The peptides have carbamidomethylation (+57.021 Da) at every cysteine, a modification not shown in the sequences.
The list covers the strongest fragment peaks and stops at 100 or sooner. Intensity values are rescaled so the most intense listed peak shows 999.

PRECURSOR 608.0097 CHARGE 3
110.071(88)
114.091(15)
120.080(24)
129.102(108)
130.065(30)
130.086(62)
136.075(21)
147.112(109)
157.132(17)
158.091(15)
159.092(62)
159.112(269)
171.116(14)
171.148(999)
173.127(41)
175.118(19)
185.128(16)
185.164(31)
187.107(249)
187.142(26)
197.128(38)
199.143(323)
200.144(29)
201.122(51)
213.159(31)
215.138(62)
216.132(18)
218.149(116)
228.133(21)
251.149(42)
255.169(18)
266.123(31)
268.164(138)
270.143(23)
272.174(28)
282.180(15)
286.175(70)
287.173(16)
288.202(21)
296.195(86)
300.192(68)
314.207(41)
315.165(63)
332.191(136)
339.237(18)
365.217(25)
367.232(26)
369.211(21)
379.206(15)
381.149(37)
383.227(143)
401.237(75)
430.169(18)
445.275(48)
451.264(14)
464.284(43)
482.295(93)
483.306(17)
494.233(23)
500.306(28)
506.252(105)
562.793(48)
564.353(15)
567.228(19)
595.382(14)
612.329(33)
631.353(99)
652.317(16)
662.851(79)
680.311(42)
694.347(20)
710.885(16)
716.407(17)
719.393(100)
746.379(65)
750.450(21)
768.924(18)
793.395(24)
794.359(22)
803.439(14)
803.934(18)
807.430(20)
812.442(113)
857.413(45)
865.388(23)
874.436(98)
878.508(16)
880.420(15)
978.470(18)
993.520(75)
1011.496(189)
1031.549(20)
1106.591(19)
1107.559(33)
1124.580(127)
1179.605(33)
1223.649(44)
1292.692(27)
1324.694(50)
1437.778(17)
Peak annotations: nothing assigned
Sequence: unidentified
Observed mass: 1821.007 Da

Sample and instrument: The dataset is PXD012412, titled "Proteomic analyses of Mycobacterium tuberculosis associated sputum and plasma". The study's record names Mycobacterium tuberculosis and Homo sapiens. Conditions of this sample: extract: FASP tryptic digest. Enzymatic digestion was performed using trypsin. Measured on Q Exactive (HCD).